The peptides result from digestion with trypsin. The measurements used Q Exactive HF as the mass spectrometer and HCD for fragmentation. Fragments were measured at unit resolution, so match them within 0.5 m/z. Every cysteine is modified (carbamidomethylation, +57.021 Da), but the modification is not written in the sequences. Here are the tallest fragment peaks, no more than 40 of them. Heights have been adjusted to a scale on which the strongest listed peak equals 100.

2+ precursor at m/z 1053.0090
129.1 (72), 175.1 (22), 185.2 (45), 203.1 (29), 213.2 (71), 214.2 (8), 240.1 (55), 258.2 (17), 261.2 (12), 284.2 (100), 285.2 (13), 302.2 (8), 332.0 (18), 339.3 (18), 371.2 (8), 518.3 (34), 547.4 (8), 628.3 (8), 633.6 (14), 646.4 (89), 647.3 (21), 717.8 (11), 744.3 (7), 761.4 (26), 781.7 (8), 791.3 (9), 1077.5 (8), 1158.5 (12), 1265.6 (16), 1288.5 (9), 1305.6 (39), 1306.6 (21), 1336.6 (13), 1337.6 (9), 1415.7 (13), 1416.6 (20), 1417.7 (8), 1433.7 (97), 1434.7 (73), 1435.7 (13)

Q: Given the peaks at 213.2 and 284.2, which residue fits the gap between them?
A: A residue mass of 71.0, that of alanine (A), matches the observed gap of 71.0.

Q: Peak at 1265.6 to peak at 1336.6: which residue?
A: The gap equals 71.0 and corresponds to alanine (A), which has a residue mass of 71.0.

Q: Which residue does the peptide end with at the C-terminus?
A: Lysine (K).

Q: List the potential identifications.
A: LVAMEKPASTNSDDVRDEK
Estimated confidence: 99%

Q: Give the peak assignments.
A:
m/z 129.1: y1-H2O+
m/z 185.2: a2+
m/z 213.2: b2+
m/z 258.2: y2-H2O+
m/z 284.2: b3+
m/z 547.4: y4+
m/z 628.3: y5-H2O+
m/z 633.6: y11++
m/z 646.4: y5+
m/z 647.3: y5+ iso1
m/z 717.8: y13++
m/z 744.3: y6-NH3+
m/z 761.4: y6+
m/z 781.7: y14++
m/z 1077.5: y9+
m/z 1265.6: y11+
m/z 1336.6: y12+
m/z 1337.6: y12+ iso1
m/z 1415.7: y13-H2O+
m/z 1416.6: y13-NH3+
m/z 1417.7: y13-NH3+ iso1
m/z 1433.7: y13+
m/z 1434.7: y13+ iso1